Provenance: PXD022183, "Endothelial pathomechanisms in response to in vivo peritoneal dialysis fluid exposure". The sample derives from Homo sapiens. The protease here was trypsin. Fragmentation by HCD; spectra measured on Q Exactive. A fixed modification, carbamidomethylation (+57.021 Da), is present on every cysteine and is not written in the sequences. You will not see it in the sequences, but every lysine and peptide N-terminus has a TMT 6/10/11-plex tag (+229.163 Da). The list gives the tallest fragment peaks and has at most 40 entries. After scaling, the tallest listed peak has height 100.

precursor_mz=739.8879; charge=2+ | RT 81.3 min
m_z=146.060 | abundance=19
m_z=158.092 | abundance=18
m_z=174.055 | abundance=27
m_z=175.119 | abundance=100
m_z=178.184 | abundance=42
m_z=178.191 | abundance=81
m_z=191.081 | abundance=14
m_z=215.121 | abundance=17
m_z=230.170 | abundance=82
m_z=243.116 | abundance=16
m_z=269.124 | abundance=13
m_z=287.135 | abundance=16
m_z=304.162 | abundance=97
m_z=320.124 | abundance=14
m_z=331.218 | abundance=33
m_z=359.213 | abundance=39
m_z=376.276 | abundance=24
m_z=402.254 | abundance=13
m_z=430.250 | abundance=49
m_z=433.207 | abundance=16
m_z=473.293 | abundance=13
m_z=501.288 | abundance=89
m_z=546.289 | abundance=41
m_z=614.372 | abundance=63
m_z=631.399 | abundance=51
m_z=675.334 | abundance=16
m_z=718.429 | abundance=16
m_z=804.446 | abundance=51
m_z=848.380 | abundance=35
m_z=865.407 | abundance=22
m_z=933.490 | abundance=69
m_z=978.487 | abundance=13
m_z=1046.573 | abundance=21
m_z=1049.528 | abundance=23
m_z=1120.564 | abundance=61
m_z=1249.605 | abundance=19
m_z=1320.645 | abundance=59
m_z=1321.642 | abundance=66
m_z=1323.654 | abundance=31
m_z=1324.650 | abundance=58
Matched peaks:
- 158.092: y1-NH3
- 175.119: y1
- 230.170: intact tag
- 287.135: y2-NH3
- 304.162: y2
- 320.124: int W(+3.99)E
- 331.218: a1
- 359.213: b1
- 402.254: a2
- 430.250: b2
- 433.207: y3
- 473.293: a3
- 501.288: b3
- 546.289: y4
- 614.372: b4
- 675.334: y5
- 804.446: b5
- 848.380: y6-NH3
- 865.407: y6
- 933.490: b6
- 978.487: y7
- 1046.573: b7
- 1049.528: y8
- 1120.564: y9
Candidates: {"EAAIW(+3.99)ELEER": "probable, 90%"}
Modifications: oxidation to kynurenine on W5
Theoretical neutral mass: 1477.7616 Da
Precursor mass error: -0.2 ppm
Explained intensity: 64%
Backbone bonds with an ion: 9 of 9
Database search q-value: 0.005
Protein: STE20-like serine/threonine-protein kinase (SLK, Q9H2G2)
Position in protein: 1005-1014
Measured neutral mass: 1477.761 Da